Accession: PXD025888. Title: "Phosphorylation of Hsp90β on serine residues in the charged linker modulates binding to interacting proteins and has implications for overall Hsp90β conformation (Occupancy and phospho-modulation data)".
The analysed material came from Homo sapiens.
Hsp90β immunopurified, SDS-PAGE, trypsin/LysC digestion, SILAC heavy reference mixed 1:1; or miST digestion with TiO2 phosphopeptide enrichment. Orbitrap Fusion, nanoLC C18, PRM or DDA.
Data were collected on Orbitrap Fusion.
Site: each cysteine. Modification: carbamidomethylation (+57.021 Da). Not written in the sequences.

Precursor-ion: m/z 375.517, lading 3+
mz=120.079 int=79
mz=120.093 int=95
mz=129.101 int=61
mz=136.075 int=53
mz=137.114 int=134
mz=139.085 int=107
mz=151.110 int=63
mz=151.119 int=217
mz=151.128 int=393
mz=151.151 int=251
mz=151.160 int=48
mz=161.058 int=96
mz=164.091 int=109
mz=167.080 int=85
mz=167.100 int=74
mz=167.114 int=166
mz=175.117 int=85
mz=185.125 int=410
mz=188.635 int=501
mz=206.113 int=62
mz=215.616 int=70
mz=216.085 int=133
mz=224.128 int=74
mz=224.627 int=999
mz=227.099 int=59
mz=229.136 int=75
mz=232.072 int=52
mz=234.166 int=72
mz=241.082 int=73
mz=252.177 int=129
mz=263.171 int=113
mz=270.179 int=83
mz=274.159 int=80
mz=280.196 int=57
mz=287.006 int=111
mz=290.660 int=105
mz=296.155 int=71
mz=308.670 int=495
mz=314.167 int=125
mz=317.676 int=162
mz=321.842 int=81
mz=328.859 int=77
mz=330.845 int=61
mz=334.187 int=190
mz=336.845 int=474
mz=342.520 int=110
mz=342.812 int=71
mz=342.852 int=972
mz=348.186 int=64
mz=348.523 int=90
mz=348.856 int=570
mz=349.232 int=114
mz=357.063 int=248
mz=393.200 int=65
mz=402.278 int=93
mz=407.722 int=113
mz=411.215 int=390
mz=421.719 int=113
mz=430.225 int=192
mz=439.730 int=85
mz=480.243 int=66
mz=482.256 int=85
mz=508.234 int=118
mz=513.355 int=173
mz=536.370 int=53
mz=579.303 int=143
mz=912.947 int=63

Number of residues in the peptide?
The peptide is 8 residues long.

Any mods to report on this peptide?
Yes, the peptide has a heavy SILAC label on R1, a heavy SILAC label on R2, phosphorylation on S5 and a heavy SILAC label on R8.

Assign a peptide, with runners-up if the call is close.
{"R(+10.01)R(+10.01)DVS(+79.97)PER(+10.01)": 0.99}

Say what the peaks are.
167.114 [b2++] | 185.125 [y1] | 206.113 [y3++] | 224.627 [b3++] | 274.159 [b4++] | 296.155 [y2-H2O] | 308.670 [b5-H3PO4++] | 314.167 [y2] | 342.852 [p-H3PO4+++] | 393.200 [y3-H2O] | 411.215 [y3] | 421.719 [b7-H3PO4++] | 480.243 [y4-H3PO4] | 579.303 [y5-H3PO4]

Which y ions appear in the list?
y1, y2 and y3.

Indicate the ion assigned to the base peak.
m/z 224.627, ion b3++, the first 3 residues (RRD), charge 2+.

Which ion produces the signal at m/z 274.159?
The peak at m/z 274.159 belongs to b4++, i.e. the first 4 residues (RRDV), charge 2+.

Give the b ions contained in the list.
b2, b3 and b4.